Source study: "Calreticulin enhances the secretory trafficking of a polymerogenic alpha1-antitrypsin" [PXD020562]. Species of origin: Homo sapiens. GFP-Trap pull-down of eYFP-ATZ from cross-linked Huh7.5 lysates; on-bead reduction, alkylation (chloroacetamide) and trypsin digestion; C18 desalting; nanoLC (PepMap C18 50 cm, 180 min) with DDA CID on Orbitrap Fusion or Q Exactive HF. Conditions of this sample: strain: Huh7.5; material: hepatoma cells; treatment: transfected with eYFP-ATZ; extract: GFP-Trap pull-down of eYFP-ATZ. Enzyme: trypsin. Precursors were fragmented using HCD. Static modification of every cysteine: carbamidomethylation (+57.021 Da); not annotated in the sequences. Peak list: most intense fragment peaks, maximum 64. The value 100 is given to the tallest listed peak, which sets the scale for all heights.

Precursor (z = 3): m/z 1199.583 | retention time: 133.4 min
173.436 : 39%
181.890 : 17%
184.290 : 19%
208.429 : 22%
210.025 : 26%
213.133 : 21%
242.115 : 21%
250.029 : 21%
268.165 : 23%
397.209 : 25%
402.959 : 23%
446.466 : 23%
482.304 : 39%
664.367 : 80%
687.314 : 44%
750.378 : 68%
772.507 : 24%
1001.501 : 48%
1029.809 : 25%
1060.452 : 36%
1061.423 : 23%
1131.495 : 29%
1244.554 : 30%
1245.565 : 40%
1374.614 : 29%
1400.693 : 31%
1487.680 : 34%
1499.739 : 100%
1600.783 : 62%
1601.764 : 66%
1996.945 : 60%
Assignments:
* 242.115 = int(PGS)
* 268.165 = int(GPL)
* 397.209 = y3
* 664.367 = y6
* 750.378 = y15++
* 1001.501 = y9
* 1061.423 = b9
* 1245.565 = b11
* 1374.614 = b12
* 1487.680 = b13
* 1499.739 = y15
* 1600.783 = y16
* 1996.945 = b18
Peptide: KLDDQ(deam)SEDEALELEGPLITPGSGSIYSSPGLYSK
Est. probability: 55%
Other possibilities: something unlisted (45%)
Measured neutral mass: 3595.727 Da